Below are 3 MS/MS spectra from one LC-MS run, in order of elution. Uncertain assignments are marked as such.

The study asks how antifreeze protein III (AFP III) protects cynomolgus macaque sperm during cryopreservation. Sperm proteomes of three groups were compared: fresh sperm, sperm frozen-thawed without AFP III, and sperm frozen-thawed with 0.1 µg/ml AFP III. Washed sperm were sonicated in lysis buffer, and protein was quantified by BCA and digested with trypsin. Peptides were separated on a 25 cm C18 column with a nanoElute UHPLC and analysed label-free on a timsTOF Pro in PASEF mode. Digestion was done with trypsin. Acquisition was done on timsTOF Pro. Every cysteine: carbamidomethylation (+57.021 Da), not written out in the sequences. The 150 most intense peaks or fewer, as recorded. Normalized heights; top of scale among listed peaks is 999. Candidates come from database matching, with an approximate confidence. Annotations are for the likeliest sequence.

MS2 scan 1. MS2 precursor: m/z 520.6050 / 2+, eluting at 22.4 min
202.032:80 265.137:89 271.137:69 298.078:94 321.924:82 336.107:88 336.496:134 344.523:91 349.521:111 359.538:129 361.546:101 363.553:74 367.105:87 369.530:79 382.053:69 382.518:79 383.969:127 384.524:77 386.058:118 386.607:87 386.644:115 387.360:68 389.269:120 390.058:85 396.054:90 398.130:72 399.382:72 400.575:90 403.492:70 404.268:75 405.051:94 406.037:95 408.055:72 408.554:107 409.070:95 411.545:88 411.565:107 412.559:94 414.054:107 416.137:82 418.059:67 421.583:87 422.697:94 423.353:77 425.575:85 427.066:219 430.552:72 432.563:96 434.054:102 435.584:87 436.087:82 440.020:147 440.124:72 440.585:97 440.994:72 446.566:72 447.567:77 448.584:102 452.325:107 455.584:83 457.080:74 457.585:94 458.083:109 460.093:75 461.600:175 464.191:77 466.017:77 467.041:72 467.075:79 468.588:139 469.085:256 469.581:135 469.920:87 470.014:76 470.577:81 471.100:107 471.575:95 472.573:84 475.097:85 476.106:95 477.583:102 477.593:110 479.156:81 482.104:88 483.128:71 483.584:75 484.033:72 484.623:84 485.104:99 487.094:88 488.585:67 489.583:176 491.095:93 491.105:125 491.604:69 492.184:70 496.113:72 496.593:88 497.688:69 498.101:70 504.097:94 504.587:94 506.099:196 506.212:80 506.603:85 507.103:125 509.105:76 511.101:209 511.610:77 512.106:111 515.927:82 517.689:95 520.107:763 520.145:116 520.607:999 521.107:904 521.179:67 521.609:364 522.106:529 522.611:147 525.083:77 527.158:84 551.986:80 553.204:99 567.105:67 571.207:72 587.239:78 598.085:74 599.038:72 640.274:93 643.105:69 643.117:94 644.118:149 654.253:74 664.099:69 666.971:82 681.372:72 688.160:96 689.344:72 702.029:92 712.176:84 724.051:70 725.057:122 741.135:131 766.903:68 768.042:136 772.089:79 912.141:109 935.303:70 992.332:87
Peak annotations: none
Putative peptide: no peptide assigned

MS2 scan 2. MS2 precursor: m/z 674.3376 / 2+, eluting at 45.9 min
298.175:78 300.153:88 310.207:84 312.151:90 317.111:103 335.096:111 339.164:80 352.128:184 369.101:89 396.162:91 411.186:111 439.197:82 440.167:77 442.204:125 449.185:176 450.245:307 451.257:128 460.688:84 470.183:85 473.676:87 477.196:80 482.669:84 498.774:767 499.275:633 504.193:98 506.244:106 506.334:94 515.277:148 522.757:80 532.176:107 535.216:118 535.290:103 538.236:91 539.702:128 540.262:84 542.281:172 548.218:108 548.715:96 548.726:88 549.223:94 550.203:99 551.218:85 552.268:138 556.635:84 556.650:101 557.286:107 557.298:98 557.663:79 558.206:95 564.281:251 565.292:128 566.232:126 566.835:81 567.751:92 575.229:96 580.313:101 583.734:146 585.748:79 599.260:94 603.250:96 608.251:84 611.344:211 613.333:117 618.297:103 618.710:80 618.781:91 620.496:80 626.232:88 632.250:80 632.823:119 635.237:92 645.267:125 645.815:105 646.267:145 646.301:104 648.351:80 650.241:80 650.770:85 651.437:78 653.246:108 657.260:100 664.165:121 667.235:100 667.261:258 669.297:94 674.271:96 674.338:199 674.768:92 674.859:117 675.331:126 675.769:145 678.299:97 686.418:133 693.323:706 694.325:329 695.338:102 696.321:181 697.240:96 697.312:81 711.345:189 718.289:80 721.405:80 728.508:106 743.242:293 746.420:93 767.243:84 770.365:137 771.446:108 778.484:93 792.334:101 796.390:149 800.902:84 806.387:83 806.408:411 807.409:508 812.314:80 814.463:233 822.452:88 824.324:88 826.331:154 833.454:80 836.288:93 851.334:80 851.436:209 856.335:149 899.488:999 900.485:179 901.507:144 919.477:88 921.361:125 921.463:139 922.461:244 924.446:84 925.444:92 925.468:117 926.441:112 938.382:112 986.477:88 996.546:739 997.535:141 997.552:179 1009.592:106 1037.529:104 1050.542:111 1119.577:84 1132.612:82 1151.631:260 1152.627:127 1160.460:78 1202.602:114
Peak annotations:
m/z 899.488: y8
m/z 450.245: y8²⁺
m/z 996.546: y9
m/z 498.774: y9²⁺
m/z 580.313: y10²⁺
m/z 352.128: b3
m/z 449.185: b4
m/z 603.250: b6
m/z 674.338: precursor²⁺
m/z 442.204: internal-GPWT
m/z 499.275: y9²⁺ M+1
m/z 900.485: y8 M+1
m/z 997.552: y9 M+1
Putative peptide: MGYPPGPWTITK
Chance of being right: 35%
Other contenders: none of these 65%

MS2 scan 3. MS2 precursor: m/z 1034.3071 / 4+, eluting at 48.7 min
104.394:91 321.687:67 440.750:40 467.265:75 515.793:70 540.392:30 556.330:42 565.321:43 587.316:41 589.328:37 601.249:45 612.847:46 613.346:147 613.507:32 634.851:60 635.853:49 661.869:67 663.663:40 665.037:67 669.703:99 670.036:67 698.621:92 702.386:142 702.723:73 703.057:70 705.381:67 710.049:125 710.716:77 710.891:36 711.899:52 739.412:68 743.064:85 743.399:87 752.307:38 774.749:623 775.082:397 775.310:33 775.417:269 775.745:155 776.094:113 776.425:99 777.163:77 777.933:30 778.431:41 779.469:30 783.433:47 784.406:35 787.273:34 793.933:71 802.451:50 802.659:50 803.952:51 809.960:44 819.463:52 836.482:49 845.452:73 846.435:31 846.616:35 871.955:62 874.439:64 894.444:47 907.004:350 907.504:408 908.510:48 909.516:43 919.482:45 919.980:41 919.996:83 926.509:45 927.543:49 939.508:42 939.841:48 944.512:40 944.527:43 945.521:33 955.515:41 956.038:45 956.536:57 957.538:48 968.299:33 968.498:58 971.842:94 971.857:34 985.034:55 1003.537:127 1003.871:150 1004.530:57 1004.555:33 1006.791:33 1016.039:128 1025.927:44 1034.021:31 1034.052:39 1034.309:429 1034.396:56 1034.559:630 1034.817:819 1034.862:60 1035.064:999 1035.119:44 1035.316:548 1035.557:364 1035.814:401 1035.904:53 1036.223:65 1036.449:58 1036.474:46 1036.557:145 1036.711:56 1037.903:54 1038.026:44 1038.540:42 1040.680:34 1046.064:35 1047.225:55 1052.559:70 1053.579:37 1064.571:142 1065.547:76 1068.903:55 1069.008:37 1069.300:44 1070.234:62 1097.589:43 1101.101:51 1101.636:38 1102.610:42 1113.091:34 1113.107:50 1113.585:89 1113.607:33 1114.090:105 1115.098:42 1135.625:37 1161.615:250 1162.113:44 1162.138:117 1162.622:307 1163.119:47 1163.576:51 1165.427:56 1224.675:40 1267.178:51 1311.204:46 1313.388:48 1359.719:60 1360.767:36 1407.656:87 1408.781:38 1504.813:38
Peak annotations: none
Putative peptide: unassigned